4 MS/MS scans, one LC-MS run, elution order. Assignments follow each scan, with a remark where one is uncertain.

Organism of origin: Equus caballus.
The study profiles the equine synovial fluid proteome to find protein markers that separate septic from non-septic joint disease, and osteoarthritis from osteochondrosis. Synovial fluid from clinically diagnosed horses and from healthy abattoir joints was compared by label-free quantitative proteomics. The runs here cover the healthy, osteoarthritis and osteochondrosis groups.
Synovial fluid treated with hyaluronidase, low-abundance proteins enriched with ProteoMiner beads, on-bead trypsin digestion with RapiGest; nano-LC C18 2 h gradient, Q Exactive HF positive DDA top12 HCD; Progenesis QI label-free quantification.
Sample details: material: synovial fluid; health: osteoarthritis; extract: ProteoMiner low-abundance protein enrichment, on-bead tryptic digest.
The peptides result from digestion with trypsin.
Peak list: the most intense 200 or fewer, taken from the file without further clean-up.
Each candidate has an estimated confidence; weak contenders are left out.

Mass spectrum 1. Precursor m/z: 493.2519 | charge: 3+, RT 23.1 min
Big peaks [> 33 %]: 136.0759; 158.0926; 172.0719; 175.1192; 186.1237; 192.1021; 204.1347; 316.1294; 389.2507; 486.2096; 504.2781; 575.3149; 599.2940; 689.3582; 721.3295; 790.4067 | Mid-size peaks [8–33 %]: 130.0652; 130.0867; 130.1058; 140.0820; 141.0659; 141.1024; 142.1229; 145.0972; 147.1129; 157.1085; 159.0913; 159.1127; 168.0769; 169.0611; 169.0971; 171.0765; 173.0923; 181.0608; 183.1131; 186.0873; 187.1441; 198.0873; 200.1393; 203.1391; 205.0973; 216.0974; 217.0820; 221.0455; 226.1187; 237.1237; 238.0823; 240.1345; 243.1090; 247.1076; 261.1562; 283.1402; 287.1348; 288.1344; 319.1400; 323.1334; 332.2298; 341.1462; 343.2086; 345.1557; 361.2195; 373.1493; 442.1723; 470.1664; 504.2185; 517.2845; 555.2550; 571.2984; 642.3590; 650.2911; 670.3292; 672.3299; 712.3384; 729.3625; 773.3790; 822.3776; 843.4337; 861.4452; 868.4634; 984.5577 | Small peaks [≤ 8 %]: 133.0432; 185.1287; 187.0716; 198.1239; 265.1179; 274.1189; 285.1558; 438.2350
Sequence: QGFGNIATNADGKK[+57.0215]
Estimated confidence: low, 40%
Close rivals: QGFGNIATNADGK[+57.0215]K, very low, 35%; none of these, very low, 25%
Interpreted peaks under the best match: 486.21: b(5)-H2O | 389.25: y(3) | 599.29: b(6)-H2O | 689.36: y(6) | 204.13: y(1) | 504.28: y(4) | 790.41: y(7) | 575.31: y(5) | 158.09: a(2) | 186.12: y(1)-H2O | 316.13: b(3)-NH3 | 504.22: b(5) | 319.14: int(FGN) | 169.06: b(2)-NH3 | 861.45: y(8) | 332.23: y(2) | 168.08: b(2)-H2O | 186.09: b(2) | 373.15: b(4)-NH3 | 670.33: b(7)-H2O | 287.13: int(ATN) | 672.33: y(6)-NH3 | 773.38: y(7)-NH3 | 843.43: y(8)-H2O | 285.16: int(GNI)

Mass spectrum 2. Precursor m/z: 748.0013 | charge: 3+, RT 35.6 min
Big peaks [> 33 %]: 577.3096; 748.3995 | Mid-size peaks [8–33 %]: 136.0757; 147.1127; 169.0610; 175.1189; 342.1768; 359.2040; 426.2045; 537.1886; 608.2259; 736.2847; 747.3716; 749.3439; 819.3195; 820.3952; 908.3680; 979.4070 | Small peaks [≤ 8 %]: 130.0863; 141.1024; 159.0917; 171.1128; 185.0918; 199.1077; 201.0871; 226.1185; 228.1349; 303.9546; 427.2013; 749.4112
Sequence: C[+57.0215]Q[-17.0265]HQAQTAAAEGSVAGDPAFSR
Estimated confidence: very low, 20%
Close rivals: C[+57.0215]QHQ[-17.0265]AQTAAAEGSVAGDPAFSR, very low, 20%; none of these, low, 60%
Interpreted peaks under the best match: 577.31: y(5) | 820.40: y(8) | 175.12: y(1) | 979.41: b(9) | 608.23: b(5) | 908.37: b(8) | 537.19: b(4) | 736.28: b(6) | 819.32: b(7)-H2O | 201.09: int(AE) | 171.11: int(VA) | 228.13: int(VAG)

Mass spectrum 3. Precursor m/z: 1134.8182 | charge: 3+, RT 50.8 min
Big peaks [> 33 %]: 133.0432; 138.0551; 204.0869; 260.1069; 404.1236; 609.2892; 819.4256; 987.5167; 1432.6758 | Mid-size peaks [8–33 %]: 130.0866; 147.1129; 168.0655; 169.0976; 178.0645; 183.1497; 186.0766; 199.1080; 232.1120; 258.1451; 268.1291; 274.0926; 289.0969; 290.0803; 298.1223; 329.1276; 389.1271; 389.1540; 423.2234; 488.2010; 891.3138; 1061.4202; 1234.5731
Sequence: VC[+57.0215]ELDENNSPM[+15.9949]C[+57.0215]VC[+57.0215]QDPTSC[+57.0215]PAPIGEFEK selected as M+3
Estimated confidence: moderate, 75%
Close rivals: VC[+57.0215]ELDENNSP[+15.9949]MC[+57.0215]VC[+57.0215]QDPTSC[+57.0215]PAPIGEFEK selected as M+3, very low, 10%; none of these, very low, 15%
Protein match: SPARC (SPARC, F7APH4) | Protein positions: 165-193 | Organism: Equus caballus
Interpreted peaks under the best match: 819.43: y(7) | 987.52: y(9) | 609.29: y(5) | 404.12: int(C[+57.0215]QD) | 260.11: b(2) | 133.04: imm(C(cam)) | 1432.68: y(13) | 147.11: y(1) | 423.22: y(3) | 389.15: b(3) | 290.08: int(C[+57.0215]E) | 1234.57: y(11) | 169.10: int(PA) | 130.09: y(1)-NH3 | 232.11: a(2) | 289.10: int(C[+57.0215]Q) | 258.15: y(2)-H2O | 199.11: int(PT) | 329.13: int(C[+57.0215]PA) | 1061.42: b(9)

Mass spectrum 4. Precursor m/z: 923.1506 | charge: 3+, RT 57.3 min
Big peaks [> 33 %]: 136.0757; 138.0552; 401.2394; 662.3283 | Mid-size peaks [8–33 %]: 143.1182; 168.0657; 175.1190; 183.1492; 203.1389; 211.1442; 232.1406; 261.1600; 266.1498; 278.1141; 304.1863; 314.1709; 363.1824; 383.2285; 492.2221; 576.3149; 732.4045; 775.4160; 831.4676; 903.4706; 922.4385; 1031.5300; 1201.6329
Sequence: KGSQAFLVSIYNEQGIQQIGLEMGR selected as M+1
Estimated confidence: high, 90%
Mods: none | Protein match: Collagen type V alpha 1 chain (COL5A1, A0A5F5PRZ7) | Protein positions: 111-135 | Organism: Equus caballus
Interpreted peaks: 136.08: imm(Y) | 662.33: y(6) | 775.42: y(7) | 1201.63: y(11) | 363.18: y(3) | 831.47: b(8) | 1031.53: y(9) | 175.12: y(1) | 232.14: y(2) | 492.22: y(4) | 261.16: int(FL) | 278.11: int(YN) | 732.40: b(7) | 903.47: y(8)